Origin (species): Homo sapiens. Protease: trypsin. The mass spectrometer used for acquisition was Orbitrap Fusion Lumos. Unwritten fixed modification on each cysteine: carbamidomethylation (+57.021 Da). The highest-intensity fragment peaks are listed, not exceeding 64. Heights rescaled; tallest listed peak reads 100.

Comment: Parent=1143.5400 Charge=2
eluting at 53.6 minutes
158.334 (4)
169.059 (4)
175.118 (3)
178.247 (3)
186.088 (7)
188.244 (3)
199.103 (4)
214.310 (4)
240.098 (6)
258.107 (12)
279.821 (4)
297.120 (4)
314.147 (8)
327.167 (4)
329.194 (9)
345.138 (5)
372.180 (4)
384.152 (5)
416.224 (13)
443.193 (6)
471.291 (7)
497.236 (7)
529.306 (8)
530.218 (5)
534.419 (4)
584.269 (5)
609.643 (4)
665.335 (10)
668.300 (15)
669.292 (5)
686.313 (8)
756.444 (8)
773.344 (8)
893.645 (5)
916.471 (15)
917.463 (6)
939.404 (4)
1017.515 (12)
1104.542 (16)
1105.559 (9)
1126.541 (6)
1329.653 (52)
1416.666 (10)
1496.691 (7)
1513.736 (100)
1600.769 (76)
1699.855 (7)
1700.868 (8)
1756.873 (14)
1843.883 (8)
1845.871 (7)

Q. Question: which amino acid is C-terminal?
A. Residue: arginine (R).

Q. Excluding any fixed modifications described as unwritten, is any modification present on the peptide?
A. None.

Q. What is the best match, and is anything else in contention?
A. GQQESGVSPSPQSTCGGLLSGPR
Estimated probability: 99%
Other possibilities: -

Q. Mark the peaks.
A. 169.06 (b2-NH3+), 175.12 (y1+), 186.09 (b2+), 240.10 (internal-QE-H2O), 258.11 (internal-QE), 297.12 (b3-NH3+), 314.15 (b3+), 329.19 (y3+), 345.14 (internal-QES), 416.22 (y4+), 443.19 (b4+), 497.24 (internal-PSPQS), 529.31 (y5+), 530.22 (b5+), 665.34 (y13++), 668.30 (b7-H2O+), 669.29 (b7-NH3+), 686.31 (b7+), 756.44 (y8+), 773.34 (b8+), 916.47 (y9+), 939.40 (b10-H2O+), 1017.52 (y10+), 1104.54 (y11+), 1329.65 (y13+), 1416.67 (y14+), 1496.69 (y15-NH3+), 1513.74 (y15+), 1600.77 (y16+), 1699.86 (y17+), 1700.87 (y17+ isotope), 1756.87 (y18+), 1843.88 (y19+)

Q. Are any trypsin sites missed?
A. Zero.

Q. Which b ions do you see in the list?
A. b2, b3, b4, b5, b7 and b8.

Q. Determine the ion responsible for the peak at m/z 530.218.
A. Assignment for m/z 530.218: b5+, i.e. the first 5 residues (GQQES), charge 1+.